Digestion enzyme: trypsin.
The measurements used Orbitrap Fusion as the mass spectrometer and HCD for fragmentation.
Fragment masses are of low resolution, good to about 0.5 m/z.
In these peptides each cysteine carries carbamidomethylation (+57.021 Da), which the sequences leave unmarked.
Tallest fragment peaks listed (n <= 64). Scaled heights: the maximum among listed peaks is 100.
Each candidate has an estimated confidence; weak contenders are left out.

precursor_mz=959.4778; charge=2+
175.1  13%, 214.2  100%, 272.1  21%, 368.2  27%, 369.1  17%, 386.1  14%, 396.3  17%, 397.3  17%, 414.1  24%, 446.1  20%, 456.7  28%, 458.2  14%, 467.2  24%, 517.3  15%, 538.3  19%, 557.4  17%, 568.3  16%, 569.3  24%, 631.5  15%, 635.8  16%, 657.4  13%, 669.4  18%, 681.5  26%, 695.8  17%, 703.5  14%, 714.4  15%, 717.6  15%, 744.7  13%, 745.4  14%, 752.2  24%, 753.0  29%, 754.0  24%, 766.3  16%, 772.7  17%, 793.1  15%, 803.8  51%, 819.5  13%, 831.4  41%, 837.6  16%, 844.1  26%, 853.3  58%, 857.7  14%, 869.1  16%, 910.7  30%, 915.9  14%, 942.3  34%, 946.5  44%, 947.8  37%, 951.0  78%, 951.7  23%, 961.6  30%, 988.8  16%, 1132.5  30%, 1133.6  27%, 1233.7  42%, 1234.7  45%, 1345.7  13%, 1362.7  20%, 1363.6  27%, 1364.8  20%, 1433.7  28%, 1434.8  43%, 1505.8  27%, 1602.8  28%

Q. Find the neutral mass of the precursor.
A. Applying (m/z − 1.00728) × 2 yields 1916.941 Da.

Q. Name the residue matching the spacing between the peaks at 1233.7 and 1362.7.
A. Difference 129.0, in line with glutamate (E) (residue mass 129.0).

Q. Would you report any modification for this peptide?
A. None.

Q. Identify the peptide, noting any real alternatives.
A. VNVTAAETADDASRAEAVK
Confidence in the match: 0.99

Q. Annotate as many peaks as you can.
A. b2 at 214.2, b4-H2O at 396.3, b5-H2O at 467.2, y5 at 517.3, b6-H2O at 538.3, a7 at 657.4, y14²⁺ at 717.6, y15²⁺ at 753.0, y16²⁺ at 803.8, y8 at 831.4, y17-H2O²⁺ at 844.1, y17²⁺ at 853.3, y9 at 946.5, y11 at 1132.5, y11 13C at 1133.6, y12 at 1233.7, y13-NH3 at 1345.7, y13 at 1362.7, y14 at 1433.7

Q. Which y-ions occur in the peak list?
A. y5, y8, y9, y11, y12, y13, y14, y15, y16 and y17.

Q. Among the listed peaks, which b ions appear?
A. b2.